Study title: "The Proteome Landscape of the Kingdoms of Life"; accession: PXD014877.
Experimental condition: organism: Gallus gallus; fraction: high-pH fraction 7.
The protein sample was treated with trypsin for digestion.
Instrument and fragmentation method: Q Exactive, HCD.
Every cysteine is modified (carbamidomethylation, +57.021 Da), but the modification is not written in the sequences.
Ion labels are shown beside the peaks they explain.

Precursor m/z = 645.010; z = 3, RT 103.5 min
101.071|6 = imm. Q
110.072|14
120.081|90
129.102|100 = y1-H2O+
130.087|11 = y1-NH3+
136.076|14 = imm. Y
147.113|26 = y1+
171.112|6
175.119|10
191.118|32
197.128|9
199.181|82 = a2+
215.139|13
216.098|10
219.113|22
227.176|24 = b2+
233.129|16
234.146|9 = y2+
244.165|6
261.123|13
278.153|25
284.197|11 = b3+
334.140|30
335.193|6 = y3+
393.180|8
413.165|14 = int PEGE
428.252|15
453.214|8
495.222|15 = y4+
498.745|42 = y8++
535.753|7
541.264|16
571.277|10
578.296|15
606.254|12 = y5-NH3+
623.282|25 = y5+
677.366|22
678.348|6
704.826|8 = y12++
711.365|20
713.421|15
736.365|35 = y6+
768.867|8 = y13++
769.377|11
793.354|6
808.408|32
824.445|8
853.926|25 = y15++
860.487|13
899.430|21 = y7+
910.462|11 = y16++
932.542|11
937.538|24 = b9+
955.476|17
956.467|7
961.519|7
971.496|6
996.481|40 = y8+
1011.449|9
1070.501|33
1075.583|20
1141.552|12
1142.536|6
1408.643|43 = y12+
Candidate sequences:
1. IIGLKPEGEPYIQCTSK (99%)
Modifications: only the fixed ones | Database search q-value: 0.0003 | Species: Gallus gallus